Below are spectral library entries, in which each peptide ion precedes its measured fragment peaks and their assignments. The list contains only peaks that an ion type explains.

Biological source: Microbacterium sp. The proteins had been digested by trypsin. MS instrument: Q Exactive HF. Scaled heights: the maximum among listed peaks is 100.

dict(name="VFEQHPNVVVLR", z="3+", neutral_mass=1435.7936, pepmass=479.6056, peak_mz=[101.07, 110.07, 120.08, 171.15, 175.12, 199.14, 212.10, 219.15, 240.10, 247.14, 249.12, 258.11, 266.12, 277.12, 288.20, 311.17, 377.16, 387.27, 395.17, 405.17, 410.24, 486.34, 542.23, 585.41, 699.45, 796.50, 933.56], relInt=[8, 66, 100, 34, 20, 10, 3, 43, 3, 9, 5, 3, 2, 5, 4, 2, 10, 8, 11, 2, 2, 9, 5, 7, 9, 87, 9], ann=["immonium Q", "immonium H", "immonium F", "VV-CO internal", "y1+", "VV internal", "PN internal", "a2+", "EQ-H2O internal", "b2+", "FE-CO internal", "EQ internal", "QH internal", "FE internal", "y2+", "PNV internal", "EQH-H2O internal", "y3+", "EQH internal", "FEQ internal", "PNVV internal", "y4+", "FEQH internal", "y5+", "y6+", "y7+", "y8+"])
Estimated probability: 0.99